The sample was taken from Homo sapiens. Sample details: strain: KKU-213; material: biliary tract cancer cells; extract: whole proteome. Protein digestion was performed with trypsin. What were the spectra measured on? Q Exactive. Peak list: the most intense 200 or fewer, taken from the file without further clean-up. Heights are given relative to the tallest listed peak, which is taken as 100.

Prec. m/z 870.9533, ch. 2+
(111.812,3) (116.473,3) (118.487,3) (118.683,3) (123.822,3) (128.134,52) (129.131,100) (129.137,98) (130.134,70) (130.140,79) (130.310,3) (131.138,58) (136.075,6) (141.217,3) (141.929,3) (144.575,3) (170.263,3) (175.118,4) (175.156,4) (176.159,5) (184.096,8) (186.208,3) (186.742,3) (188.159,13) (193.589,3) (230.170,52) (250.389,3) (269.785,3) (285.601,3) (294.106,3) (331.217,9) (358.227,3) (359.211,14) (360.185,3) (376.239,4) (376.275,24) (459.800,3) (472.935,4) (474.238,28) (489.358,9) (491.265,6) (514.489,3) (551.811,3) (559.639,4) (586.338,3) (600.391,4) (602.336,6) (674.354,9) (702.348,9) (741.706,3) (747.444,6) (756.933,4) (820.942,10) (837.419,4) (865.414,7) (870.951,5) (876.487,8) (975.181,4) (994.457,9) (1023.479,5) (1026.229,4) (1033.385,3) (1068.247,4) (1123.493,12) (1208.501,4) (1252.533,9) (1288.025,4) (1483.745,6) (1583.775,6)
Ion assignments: 128.134: reporter | 129.131: reporter | 129.137: reporter | 130.134: reporter | 130.140: reporter | 131.138: reporter | 136.075: immonium Y | 230.170: tag ion | 331.217: a1 | 359.211: b1 | 376.275: y1 | 474.238: b2 | 489.358: y2 | 600.391: y3-18 | 674.354: a3 | 702.348: b3 | 747.444: y4 | 837.419: a4 | 865.414: b4 | 870.951: parent^2 | 876.487: y5 | 994.457: b5 | 1123.493: b6 | 1252.533: b7
Peptide call: [TMT6plex]-EDK[Succinyl]YEEEIK[TMT6plex] - 90%
PTMs: a TMT 6/10/11-plex tag on the N-terminus, succinylation on K3 and a TMT 6/10/11-plex tag on K9
Error: +2.8 ppm
Share of listed intensity explained: 79%
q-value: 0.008
Observed mass: 1739.892 Da